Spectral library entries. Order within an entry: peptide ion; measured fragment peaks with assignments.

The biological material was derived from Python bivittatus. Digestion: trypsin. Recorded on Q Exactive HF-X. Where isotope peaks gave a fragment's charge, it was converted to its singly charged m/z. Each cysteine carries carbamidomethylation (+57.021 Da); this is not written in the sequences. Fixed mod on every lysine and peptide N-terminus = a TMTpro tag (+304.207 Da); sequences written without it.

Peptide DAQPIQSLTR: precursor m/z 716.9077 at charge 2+
110.072:17
158.092:19 = y1-NH3
175.119:100 = y1
183.149:27
230.170:60
233.180:26
259.140:27 = y2-NH3
272.172:23
276.166:14 = y2
305.214:34 = intact tag
323.225:21
339.203:44 = int QPI
420.241:100 = b1
426.234:17 = int PIQS
451.320:24
476.283:23 = y4
491.278:40 = b2
508.342:22
591.342:22 = a3
604.341:15 = y5
619.337:176 = b3
797.452:25 = y7-NH3
814.479:112 = y7
829.474:61 = b5
925.514:16 = y8-NH3
942.537:26 = y8
957.531:19 = b6
1013.574:337 = y9
1026.552:19 = b7-H2O
1128.599:23
1200.634:22
1203.645:35
1254.647:55
1259.664:114
1271.670:448
1277.689:803
1301.671:57
1305.683:31
1414.788:42
1432.806:1000 = parent
Match probability: 99%

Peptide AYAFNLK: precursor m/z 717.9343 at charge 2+
110.072:178
120.081:111 = F immonium
175.119:161
227.103:153
230.170:468
232.177:122
233.180:233
288.203:593
298.140:327
305.215:557 = intact tag
323.225:120
348.257:233 = a1
376.252:719 = b1
388.288:162
390.304:131
418.299:330
424.288:108
451.320:769 = y1
452.283:243
508.342:114
539.315:476 = b2
548.375:121
564.404:288 = y2
610.353:535 = b3
637.384:221
678.448:319 = y3
750.470:111
757.421:326 = b4
825.516:287 = y4
843.467:101 = a5
871.464:541 = b5
896.552:192 = y5
983.527:172
984.546:289 = b6
1018.622:219
1059.617:209 = y6
1261.724:152
1274.733:570
1278.748:1000
1434.866:877 = parent
Match probability: 99%

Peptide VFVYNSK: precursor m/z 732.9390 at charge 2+
110.072:583
120.081:153 = F immonium
136.076:288 = Y immonium
159.092:94
175.119:306
187.071:381
230.170:368
232.177:98
233.180:221
305.214:524 = intact tag
323.225:618
376.252:92
376.288:158 = a1
388.288:119
404.283:268 = b1
418.299:207
434.258:92
451.320:512 = y1
472.723:150
528.460:265
538.354:125 = y2
542.377:195
543.471:162
551.352:217 = b2
592.327:268
650.423:162 = b3
652.395:112 = y3
663.364:440
792.406:847
849.428:770
978.469:379
979.473:1000
1078.545:128
1241.676:123
1245.693:391
1304.741:125
1309.669:685
1401.811:285
1465.804:196
1465.877:202
Match probability: 98%

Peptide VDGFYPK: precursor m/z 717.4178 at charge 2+
110.072:101
120.081:46 = F immonium
136.076:70 = Y immonium
169.134:24
175.119:38
179.170:27
230.170:203
232.177:63
233.180:123
305.215:211 = intact tag
323.225:77
332.738:23
370.210:23
376.288:133 = a1
387.237:36
388.237:108
388.289:88
393.253:52
404.283:225 = b1
418.299:29
434.257:54
451.320:214 = y1
519.310:320 = b2
548.373:1000 = y2
576.331:107 = b3
695.405:191 = a4
711.437:187 = y3
723.400:367 = b4
858.466:152 = a5
886.464:388 = b5
915.527:157 = y5
1000.635:56
1030.554:92 = y6
1129.618:29
1204.667:23
1255.678:43
1260.690:37
1272.690:337
1276.705:361
1433.828:508 = parent
Match probability: 99%

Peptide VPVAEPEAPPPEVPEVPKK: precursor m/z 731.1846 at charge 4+
110.072:83
195.113:98 = int PP
199.108:157 = int EP-CO
201.087:56 = int AE
227.103:520 = int EP
230.170:60
298.140:216 = int AEP
305.214:100 = intact tag
323.225:52
324.155:117 = int PPE
326.171:133 = int PEV
376.288:144 = a1
395.229:103
397.208:63 = int PVAE
404.283:811 = b1
421.208:84 = int PPPE
423.224:162 = int PPEV
451.320:87 = y1
492.282:75
520.277:117 = int PPPEV
600.404:251 = b3
671.441:262 = b4
800.484:627 = b5
825.555:52
980.675:440 = y3
1026.579:84 = b7
1079.743:114 = y4
1097.616:100 = b8
1145.704:52
1149.717:129
1305.839:1000 = y6
1404.907:125 = y7
1461.863:164
1567.921:65
1571.933:157
1631.003:325 = y9
1668.984:92
1728.055:905 = y10
1743.959:58
1825.108:537 = y11
Match probability: 99%

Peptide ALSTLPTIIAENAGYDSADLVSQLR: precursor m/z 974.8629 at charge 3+
175.119:103 = y1
181.097:186 = int PT-H2O
199.108:75 = int PT
284.197:48
288.203:54 = y2
294.181:96 = int TLP-H2O
312.192:65 = int TLP
376.251:59 = b1
416.261:41 = y3
489.335:69 = b2
503.293:311 = y4
576.367:63 = b3
602.362:94 = y5
659.404:158 = b4-H2O
677.415:280 = b4
715.446:225 = y6
762.504:58 = a5
772.488:282 = b5-H2O
790.499:1000 = b5
830.473:104 = y7
887.551:39 = b6
901.510:81 = y8
970.589:301 = b7-H2O
988.539:232 = y9
988.601:219 = b7
1073.688:48 = a8
1083.673:445 = b8-H2O
1101.684:218 = b8
1103.569:260 = y10
1214.767:201 = b9
1266.632:157 = y11
1285.803:76 = b10
1323.653:534 = y12
1394.690:149 = y13
1508.734:149 = y14
1599.925:179 = b13
1619.753:62 = y15-H2O
1637.775:91 = y15
1691.790:41 = y16-NH3
1708.812:95 = y16
Match probability: 99%